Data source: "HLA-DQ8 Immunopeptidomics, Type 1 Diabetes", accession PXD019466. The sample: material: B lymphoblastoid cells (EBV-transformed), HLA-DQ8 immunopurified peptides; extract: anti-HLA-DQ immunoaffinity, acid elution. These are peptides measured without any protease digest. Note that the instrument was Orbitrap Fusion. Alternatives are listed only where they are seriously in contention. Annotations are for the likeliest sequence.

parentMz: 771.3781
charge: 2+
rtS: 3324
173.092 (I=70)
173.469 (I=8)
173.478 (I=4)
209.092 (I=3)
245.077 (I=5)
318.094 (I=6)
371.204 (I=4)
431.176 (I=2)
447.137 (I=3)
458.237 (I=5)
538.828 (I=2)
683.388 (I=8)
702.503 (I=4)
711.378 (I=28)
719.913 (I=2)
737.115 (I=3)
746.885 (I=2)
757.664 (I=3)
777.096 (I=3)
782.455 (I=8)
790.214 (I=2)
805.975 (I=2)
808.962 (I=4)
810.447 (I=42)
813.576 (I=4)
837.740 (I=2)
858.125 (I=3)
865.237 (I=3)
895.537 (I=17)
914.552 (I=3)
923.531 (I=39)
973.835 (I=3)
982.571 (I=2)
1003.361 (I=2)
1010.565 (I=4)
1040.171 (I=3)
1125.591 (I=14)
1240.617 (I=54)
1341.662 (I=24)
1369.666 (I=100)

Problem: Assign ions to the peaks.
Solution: 173.092 y2, 245.077 int. DE, 318.094 int. SDD, 371.204 b3, 431.176 int. ISDD, 447.137 int. SDDE, 458.237 b4, 683.388 a7, 711.378 b7, 782.455 a8, 810.447 b8, 895.537 a9, 923.531 b9, 982.571 a10, 1010.565 b10, 1125.591 b11, 1240.617 b12, 1341.662 a13, 1369.666 b13

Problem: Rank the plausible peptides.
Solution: [Acetyl]-ATRSPGVVISDDEPG - 0.99